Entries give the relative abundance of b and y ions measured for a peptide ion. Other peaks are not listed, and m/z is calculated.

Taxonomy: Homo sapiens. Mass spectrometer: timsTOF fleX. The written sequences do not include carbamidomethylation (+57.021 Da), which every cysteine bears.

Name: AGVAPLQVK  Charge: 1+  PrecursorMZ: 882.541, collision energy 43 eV
374.240=0.24 y3
396.224=0.27 b5
487.324=0.57 y4
509.308=0.30 b6
584.377=1.00 y5
637.367=0.04 b7
655.414=0.31 y6
736.435=0.22 b8
754.482=0.16 y7
811.504=0.37 y8

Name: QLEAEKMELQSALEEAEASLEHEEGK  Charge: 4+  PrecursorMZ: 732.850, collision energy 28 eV
421.206=0.53 y7^2
462.219=0.38 y4
536.771=0.29 b9^2
571.272=0.31 b5
599.278=0.41 y5
600.281=0.32 y11^2
600.800=0.38 b10^2
664.802=0.60 y12^2
679.835=0.43 b12^2
699.367=0.28 b6
728.321=0.37 y6
729.323=0.44 y13^2
785.865=0.38 y14^2
821.384=0.34 y15^2
841.405=0.31 y7
864.900=1.00 y16^2
865.419=0.31 b15^2
928.437=0.53 y8
928.929=0.44 y17^2
959.450=0.47 b8
985.471=0.33 y18^2
999.474=0.32 y9
1072.534=0.35 b9
1115.513=0.32 y20^2
1165.557=0.12 b21^2
1199.554=0.29 y11

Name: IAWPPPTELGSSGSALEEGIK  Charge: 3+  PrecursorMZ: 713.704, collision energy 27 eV
317.218=0.73 y3
371.208=0.70 b3
446.261=1.00 y4
468.261=0.50 b4
539.275=0.50 y11^2
567.786=0.87 y12^2
575.304=0.59 y5
624.328=0.62 y13^2
688.388=0.43 y6
759.425=0.64 y7
763.414=0.41 b7
836.425=0.83 y17^2
846.457=0.48 y8
884.952=0.93 y18^2
892.456=0.20 b8
903.478=0.55 y9
977.991=0.69 y19^2
990.510=0.63 y10
1005.540=0.37 b9
1013.510=0.51 y20^2
1062.562=0.49 b10
1077.542=0.64 y11
1149.594=0.44 b11
1247.648=0.41 y13